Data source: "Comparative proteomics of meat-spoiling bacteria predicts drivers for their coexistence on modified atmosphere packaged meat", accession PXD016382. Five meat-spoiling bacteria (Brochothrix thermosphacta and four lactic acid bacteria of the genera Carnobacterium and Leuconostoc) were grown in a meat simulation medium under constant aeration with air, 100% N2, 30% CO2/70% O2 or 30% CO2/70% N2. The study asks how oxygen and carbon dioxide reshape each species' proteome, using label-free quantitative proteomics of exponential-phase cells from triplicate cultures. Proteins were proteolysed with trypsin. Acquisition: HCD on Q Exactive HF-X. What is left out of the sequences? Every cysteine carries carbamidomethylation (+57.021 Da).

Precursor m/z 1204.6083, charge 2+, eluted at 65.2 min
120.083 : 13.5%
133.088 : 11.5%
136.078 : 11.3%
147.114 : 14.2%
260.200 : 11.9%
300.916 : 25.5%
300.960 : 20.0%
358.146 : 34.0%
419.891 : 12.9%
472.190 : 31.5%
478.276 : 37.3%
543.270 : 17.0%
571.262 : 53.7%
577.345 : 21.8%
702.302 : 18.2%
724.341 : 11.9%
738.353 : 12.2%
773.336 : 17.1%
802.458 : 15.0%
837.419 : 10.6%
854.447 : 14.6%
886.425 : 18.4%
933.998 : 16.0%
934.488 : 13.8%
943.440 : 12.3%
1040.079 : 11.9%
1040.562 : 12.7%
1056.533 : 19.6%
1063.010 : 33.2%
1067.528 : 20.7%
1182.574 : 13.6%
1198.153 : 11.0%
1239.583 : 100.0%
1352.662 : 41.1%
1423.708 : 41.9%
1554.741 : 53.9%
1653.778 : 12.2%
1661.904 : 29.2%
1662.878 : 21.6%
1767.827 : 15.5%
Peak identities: y1 (147.11), y2 (260.20), y4 (478.28), y5 (577.35), y9 (1067.53), y10 (1182.57), y11 (1239.58), y12 (1352.66), y13 (1423.71), y14 (1554.74), y19++ (1063.01), b8 (854.45), b10 (1056.53), b7-NH3 (738.35), b8-NH3 (837.42), int(PME) (358.15), int(PMEN) (472.19), int(PMENV) (571.26), int(PMENVM) (702.30), imm F (120.08)
Rank 1: LGIPMENVMAIGDNFNDVSMLK
Estimated confidence: 99%
Elemental formula: C104H170N26O33S3
Calculated mass: 2407.1586 Da
Precursor mass error: +18.0 ppm
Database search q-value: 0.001
Protein match: Cof-type HAD-IIB family hydrolase (RAK27_02875, A0AAW9JQ36)
Precursor neutral mass: 2407.202 Da